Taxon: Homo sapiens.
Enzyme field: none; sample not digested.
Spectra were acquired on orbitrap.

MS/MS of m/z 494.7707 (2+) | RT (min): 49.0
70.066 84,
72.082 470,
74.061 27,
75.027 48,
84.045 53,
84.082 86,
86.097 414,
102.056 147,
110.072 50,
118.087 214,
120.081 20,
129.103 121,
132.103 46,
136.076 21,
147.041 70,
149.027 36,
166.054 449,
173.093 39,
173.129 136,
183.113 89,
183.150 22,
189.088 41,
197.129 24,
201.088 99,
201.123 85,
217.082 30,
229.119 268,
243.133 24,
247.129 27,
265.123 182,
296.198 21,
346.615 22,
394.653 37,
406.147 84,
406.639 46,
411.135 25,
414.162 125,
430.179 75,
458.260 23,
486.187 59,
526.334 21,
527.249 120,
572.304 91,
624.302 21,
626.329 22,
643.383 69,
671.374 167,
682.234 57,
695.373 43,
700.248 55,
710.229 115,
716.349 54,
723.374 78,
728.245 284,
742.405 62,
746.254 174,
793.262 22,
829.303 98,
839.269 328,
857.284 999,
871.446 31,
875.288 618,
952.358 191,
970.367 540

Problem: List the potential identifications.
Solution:
* SEKLNVAEV | 99%

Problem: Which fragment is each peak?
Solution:
72.082,imm(V)
84.045,imm(E-H2O)
84.082,imm(K-NH3)
86.097,imm(L/I)
102.056,imm(E)
118.087,y1
189.088,a2
217.082,b2
229.119,y2-H2O
247.129,y2
458.260,b4
572.304,b5
643.383,a6
671.374,b6
742.405,b7
871.446,b8

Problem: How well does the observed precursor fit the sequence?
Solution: Calculated m/z: 494.7691; error: +3.2 ppm.

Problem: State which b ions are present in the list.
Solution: b2, b4, b5, b6, b7 and b8.

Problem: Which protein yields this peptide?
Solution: Alpha-parvin (PARVA, Q9NVD7), residues 138 to 146.